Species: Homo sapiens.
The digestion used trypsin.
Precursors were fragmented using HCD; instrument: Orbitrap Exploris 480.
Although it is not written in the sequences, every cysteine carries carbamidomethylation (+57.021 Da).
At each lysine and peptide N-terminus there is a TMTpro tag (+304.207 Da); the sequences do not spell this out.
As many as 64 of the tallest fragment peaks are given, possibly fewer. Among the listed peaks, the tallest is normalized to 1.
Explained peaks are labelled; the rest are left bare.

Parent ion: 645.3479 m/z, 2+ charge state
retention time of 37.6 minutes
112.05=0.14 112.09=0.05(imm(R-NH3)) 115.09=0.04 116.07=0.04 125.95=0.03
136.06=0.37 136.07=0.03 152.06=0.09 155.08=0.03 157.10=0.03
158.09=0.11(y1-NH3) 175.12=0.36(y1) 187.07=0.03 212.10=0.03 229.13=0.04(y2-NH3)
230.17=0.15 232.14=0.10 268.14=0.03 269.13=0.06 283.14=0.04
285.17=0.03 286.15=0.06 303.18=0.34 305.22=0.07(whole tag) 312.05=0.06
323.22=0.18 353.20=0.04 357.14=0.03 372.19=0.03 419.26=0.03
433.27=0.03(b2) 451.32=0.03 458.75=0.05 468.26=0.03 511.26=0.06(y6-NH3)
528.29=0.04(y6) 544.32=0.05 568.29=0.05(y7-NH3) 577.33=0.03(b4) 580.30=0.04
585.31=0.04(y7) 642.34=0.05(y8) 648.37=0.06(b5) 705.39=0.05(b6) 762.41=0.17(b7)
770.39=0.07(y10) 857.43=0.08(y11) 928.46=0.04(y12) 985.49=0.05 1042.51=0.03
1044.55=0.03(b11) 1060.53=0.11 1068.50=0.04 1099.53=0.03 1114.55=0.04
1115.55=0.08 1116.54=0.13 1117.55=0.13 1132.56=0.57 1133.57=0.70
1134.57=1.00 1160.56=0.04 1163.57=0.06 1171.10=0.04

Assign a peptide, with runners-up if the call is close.
* GASGAGGPGGAAR, probability 95%

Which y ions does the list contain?
y1, y6, y7, y8, y10, y11 and y12.

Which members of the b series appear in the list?
b2, b4, b5, b6, b7 and b11.